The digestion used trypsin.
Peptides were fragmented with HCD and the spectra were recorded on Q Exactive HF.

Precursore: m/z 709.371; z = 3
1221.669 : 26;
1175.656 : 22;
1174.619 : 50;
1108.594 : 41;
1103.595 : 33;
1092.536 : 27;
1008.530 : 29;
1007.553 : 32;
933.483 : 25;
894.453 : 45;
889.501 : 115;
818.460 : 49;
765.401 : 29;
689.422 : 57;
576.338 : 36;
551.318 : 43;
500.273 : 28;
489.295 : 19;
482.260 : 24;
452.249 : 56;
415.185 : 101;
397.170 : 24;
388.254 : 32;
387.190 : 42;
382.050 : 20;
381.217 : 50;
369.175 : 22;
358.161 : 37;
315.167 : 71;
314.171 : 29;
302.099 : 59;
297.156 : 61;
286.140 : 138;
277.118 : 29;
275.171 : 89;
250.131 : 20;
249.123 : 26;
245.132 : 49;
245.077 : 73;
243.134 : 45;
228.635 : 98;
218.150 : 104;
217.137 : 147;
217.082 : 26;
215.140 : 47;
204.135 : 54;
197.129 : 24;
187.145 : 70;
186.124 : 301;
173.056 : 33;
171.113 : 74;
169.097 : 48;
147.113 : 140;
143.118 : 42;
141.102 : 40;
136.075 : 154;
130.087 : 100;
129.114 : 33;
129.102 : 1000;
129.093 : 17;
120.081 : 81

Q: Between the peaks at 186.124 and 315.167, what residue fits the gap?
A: Gap 129.043: glutamate (E), residue mass 129.043.

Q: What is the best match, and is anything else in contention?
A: GKEFEEGKLTLEDVVAYAK (99%)

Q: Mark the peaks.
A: F immonium 120.081, y1-H2O 129.102, y1-NH3 130.087, Y immonium 136.075, y1 147.113, b2-NH3 169.097, b2 186.124, y2 218.150, b3-H2O 297.156, internal-DVV 314.171, b3 315.167, internal-LED 358.161, y3 381.217, y4 452.249, y5 551.318, y7 765.401, y8 894.453, y9 1007.553, y10 1108.594, y11 1221.669

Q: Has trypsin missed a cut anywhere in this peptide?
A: 2; cleavage was missed after K2 and K8.

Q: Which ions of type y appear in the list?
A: y1, y2, y3, y4, y5, y7, y8, y9, y10 and y11.

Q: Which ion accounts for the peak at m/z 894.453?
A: The peak at m/z 894.453 belongs to y8, i.e. the last 8 residues (EDVVAYAK), charge 1+.

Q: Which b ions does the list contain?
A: b2 and b3.